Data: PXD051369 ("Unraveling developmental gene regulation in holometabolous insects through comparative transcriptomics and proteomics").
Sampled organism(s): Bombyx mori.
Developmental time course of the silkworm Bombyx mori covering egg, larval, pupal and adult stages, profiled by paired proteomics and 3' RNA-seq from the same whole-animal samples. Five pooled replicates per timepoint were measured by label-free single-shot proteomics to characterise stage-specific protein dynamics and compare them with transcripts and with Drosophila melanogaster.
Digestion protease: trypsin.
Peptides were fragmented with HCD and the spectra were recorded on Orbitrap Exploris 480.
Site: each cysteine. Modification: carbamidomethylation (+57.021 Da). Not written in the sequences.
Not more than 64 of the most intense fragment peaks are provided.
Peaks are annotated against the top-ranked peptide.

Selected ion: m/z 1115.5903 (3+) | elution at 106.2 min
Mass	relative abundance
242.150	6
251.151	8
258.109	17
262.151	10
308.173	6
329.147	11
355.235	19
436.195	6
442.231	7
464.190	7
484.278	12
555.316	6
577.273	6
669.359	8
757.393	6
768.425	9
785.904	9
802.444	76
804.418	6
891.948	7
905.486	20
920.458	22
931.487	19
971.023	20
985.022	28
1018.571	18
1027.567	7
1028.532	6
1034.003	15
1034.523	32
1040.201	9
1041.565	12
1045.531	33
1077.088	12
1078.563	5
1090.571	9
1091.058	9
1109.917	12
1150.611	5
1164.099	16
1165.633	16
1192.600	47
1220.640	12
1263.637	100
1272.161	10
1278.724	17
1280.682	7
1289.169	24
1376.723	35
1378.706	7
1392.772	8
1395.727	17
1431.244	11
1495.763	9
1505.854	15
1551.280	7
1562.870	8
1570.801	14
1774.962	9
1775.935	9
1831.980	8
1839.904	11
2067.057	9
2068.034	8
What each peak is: 242.150 int. IQ; 251.151 int. HL; 258.109 int. QE; 262.151 y2; 308.173 int. GHI; 329.147 int. QEA; 355.235 b3; 442.231 int. IQEA; 484.278 b4; 555.316 b5; 669.359 b7; 757.393 y14^2; 768.425 b8; 785.904 y15^2; 802.444 y8; 891.948 y17^2; 905.486 b9; 920.458 y18^2; 931.487 y9; 985.022 b20^2; 1018.571 b10; 1040.201 y31^3; 1041.565 b21^2; 1045.531 y10; 1077.088 b22^2; 1090.571 y22^2; 1109.917 prec-NH3^3; 1150.611 b23^2; 1164.099 y23^2; 1165.633 b11; 1192.600 y11; 1220.640 y24^2; 1263.637 y12; 1272.161 b25^2; 1278.724 b12; 1289.169 y25^2; 1376.723 y13; 1392.772 b14; 1395.727 y28^2; 1431.244 y29^2; 1495.763 y30^2; 1505.854 b15; 1551.280 y31-NH3^2; 1562.870 b16; 1570.801 y15; 1774.962 b18; 1831.980 b19; 1839.904 y18
Leading candidate: LIQEAGGVHLFIGGIGPDGHIAFNEPGSSLVSR [0.99]
Modified residues: none
Formula: C150H234N42O45
Theoretical neutral mass: 3343.7313 Da
Precursor mass error: +5.3 ppm
Intensity explained: 84%
Backbone bonds with an ion: 22 of 32
Order not fixed by the main ion series: P17-D18, P26-V31, S32-R33